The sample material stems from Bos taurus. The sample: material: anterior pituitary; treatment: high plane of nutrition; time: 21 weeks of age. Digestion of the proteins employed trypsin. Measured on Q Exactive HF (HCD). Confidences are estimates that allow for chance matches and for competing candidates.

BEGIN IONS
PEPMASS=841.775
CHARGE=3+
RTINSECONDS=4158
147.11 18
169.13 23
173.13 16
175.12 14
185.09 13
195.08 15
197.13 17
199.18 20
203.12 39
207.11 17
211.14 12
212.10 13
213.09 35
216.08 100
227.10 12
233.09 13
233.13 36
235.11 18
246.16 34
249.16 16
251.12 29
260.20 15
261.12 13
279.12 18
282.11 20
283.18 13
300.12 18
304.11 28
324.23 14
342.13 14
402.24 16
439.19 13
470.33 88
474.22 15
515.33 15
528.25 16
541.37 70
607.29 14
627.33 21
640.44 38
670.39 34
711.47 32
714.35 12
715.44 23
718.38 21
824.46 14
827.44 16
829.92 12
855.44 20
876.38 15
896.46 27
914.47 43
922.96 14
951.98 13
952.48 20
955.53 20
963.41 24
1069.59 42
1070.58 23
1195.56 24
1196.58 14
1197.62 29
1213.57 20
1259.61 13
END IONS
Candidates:
1. YVQHVSLSPDSIQNDEAVAPLLK: very high
Calculated mass: 2522.3017 Da
Bond coverage: 14 of 22
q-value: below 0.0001
Protein: BAI1 associated protein 3 (BAIAP3, A0AAA9TLY5)
Residues: 839-861
Organism: Bos taurus
Observed mass: 2522.303 Da
Labelled peaks: y1 (147.11), y2 (260.20), int PLL (324.23), y4 (470.33), b4 (528.25), y5 (541.37), b11++ (607.29), b5 (627.33), y6 (640.44), y7 (711.47), b6 (714.35), b7 (827.44), b8-H2O (896.46), b8 (914.47), y9 (955.53), y10 (1069.59), b11-H2O (1195.56), b11 (1213.57)